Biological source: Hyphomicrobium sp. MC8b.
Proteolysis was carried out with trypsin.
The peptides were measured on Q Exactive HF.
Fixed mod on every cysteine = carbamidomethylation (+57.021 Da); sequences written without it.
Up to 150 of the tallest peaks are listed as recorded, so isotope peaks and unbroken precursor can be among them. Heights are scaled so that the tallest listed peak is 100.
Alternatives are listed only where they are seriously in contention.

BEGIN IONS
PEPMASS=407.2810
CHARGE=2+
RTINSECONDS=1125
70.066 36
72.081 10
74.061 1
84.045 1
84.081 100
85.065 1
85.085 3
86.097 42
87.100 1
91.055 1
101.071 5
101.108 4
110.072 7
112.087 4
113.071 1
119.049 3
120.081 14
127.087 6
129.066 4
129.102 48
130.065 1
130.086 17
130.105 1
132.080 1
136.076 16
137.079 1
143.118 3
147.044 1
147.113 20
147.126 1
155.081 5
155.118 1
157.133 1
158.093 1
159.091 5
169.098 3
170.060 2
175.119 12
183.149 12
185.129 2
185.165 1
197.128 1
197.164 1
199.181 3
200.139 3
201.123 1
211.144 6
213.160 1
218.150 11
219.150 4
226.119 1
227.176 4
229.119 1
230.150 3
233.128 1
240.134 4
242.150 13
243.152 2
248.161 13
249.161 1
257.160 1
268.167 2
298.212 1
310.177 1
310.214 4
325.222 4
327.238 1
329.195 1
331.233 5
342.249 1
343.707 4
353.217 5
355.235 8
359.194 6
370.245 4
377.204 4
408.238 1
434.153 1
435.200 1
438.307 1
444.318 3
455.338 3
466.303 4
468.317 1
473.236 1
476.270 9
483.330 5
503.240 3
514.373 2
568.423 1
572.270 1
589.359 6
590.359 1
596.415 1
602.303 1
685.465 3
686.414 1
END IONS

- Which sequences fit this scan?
  KGAILLAK (0.99)

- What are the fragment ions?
  84.081: Imm-K-NH3
85.085: Imm-K-NH3 iso1
86.097: Imm-L/I
87.100: Imm-L/I iso1
101.108: a1
129.102: y1-H2O
130.086: y1-NH3
130.105: y1-H2O iso1
147.113: y1
169.098: b2-NH3
200.139: y2-H2O
201.123: y2-NH3
218.150: y2
240.134: b3-NH3
242.150: int. GAI
243.152: int. GAI iso1
257.160: b3
298.212: int. AIL
325.222: b7-H2O(2+)
331.233: y3
342.249: a4
353.217: b4-NH3
355.235: int. GAIL
370.245: b4
444.318: y4
466.303: b5-NH3
483.330: b5
596.415: b6
685.465: y7

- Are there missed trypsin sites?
  Yes: after K1 (1 in all).

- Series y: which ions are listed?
  y1, y2, y3, y4 and y7.

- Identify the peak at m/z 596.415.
  At m/z 596.415: b6, corresponding to the first 6 residues (KGAILL), charge 1+.

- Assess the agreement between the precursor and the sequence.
  The calculated m/z comes out at 407.2815, for an error of -1.1 ppm.